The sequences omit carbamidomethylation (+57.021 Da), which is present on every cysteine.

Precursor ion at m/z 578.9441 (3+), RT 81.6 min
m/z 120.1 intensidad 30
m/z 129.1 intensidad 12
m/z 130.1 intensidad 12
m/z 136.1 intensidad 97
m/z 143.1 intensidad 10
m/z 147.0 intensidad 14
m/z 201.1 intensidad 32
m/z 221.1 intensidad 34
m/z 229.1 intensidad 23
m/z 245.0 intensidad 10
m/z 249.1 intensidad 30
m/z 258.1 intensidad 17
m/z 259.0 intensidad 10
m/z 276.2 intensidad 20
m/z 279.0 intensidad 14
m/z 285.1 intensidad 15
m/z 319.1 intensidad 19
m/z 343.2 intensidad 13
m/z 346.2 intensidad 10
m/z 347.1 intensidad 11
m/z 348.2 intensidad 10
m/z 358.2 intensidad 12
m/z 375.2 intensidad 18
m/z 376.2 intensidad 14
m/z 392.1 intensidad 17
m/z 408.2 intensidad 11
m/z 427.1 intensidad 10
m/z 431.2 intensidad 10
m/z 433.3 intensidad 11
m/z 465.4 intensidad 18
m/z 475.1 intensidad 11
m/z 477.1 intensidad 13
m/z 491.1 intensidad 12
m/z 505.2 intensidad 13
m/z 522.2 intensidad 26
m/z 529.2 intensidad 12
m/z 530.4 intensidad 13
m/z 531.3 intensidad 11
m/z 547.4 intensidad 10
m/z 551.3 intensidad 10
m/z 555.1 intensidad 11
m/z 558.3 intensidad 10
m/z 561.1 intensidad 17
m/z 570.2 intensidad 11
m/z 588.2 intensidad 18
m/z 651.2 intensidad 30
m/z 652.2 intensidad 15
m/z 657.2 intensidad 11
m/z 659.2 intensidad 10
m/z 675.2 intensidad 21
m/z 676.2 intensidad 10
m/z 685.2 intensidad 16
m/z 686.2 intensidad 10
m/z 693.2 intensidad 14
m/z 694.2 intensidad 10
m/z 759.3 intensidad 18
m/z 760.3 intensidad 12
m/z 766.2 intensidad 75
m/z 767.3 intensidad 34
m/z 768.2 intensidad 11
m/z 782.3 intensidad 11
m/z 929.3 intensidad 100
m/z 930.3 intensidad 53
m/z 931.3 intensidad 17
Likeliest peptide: TFVEESIYDEFVEK
Match confidence: 0.99
Molecular formula: C80H115N15O28; Share of listed intensity explained: 57%; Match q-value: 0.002; From protein: aldehyde dehydrogenase (NAD(+)) (A0A913Y8K8); Location: 332-345; Species: Exaiptasia diaphana
Ions assigned: 120.1 [imm F], 136.1 [imm Y], 147.0 [y1], 221.1 [a2], 249.1 [b2], 258.1 [y2-H2O], 276.2 [y2], 358.2 [y3-NH3], 375.2 [y3], 465.4 [y7^2], 477.1 [b4], 505.2 [y4-NH3], 522.2 [y4], 588.2 [b5-H2O], 651.2 [y5], 652.2 [y5 13C], 675.2 [b6-H2O], 676.2 [b6-H2O 13C], 693.2 [b6], 766.2 [y6], 767.3 [y6 13C], 929.3 [y7], 930.3 [y7 13C]

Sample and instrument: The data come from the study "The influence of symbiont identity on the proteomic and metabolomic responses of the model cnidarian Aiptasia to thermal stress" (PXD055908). Derived from Exaiptasia diaphana. Recorded for this sample: material: host tissue fraction (symbionts removed). Protease for the digest: trypsin. Setup: Orbitrap Fusion Lumos, HCD. Expect fragment mass errors of up to 0.5 m/z.